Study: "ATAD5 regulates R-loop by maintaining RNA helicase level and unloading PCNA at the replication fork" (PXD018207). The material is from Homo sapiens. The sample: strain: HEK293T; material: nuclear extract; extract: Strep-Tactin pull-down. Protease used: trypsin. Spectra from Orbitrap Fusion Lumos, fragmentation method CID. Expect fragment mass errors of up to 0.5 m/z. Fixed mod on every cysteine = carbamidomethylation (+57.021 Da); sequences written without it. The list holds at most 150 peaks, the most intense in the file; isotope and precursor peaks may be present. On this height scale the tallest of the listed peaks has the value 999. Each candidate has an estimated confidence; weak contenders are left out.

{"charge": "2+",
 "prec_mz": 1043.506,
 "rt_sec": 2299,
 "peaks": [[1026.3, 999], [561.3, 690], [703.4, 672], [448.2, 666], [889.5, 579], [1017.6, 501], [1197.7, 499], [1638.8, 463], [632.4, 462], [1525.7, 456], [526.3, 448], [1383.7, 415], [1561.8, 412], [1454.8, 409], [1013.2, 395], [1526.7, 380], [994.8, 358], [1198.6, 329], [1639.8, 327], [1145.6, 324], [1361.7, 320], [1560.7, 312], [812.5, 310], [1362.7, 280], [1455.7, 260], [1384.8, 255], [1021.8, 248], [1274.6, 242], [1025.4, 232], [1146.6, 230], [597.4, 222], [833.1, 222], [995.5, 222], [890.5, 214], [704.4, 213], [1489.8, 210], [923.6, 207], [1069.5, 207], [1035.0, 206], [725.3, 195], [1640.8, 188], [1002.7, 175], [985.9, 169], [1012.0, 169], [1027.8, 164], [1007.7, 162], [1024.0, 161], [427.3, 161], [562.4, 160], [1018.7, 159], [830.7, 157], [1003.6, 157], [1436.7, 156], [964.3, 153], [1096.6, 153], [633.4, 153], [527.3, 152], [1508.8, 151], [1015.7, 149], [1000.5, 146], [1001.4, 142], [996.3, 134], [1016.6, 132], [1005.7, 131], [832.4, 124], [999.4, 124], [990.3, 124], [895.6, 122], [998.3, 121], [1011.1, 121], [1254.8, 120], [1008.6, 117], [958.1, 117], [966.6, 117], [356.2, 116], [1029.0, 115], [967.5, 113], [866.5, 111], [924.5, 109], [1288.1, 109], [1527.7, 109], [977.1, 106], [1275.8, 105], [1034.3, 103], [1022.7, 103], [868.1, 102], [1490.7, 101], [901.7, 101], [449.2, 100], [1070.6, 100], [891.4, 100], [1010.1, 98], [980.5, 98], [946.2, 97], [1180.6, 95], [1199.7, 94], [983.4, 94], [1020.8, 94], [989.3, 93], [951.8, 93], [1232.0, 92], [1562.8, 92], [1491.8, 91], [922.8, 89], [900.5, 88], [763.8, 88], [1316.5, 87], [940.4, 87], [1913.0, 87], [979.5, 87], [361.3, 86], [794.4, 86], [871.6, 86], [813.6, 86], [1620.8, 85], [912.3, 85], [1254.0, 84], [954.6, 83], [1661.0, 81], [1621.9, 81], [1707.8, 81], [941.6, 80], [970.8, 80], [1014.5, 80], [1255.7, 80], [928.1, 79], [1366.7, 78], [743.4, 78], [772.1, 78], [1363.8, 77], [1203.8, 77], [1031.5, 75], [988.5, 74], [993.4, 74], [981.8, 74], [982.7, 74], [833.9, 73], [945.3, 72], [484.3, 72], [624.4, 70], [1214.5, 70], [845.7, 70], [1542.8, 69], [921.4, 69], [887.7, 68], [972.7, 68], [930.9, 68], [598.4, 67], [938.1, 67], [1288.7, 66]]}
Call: [Acetyl]-LEAAVAQSEQQGEAALSDAR (high, 90%)
Mods: acetylation on the N-terminus | Elemental formula: C85H140N26O35 | Matched intensity: 55% | Bonds covered: 16 of 19 | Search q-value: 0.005 | Order taken from the database: L1-E2, D18-R20
Peaks accounted for:
y3: 361.3
y4: 448.2
y5: 561.3
y6: 632.4
y7: 703.4
y8: 832.4
y9: 889.5
y10: 1017.6
y11: 1145.6
y12: 1274.6
y13: 1361.7
y14: 1489.8
y15: 1560.7
y18^2: 901.7
b3: 356.2
b4: 427.3
b5: 526.3
b6: 597.4
b7: 725.3
b8: 812.5
b10: 1069.5
b11: 1197.7
b12: 1254.8
b13: 1383.7
b14: 1454.8
b15: 1525.7
b16: 1638.8
y10-NH3: 1000.5
y15-H2O: 1542.8
y15-H2O^2: 772.1
b8-H2O: 794.4
b9-H2O: 923.6
b11-NH3: 1180.6
b13-NH3: 1366.7
b14-H2O: 1436.7
b15-NH3: 1508.8
b16-H2O: 1620.8
b17-H2O: 1707.8
y4 isotope: 449.2
b5 isotope: 527.3
y5 isotope: 562.4
b6 isotope: 598.4
y6 isotope: 633.4
y7 isotope: 704.4
b8 isotope: 813.6
y9 isotope: 890.5
y10 isotope: 1018.7
b10 isotope: 1070.6
y11 isotope: 1146.6
b11 isotope: 1198.6
b12 isotope: 1255.7
y12 isotope: 1275.8
y13 isotope: 1362.7
b13 isotope: 1384.8
b14 isotope: 1455.7
y14 isotope: 1490.7
b15 isotope: 1526.7
b16-H2O isotope: 1621.9
b16 isotope: 1639.8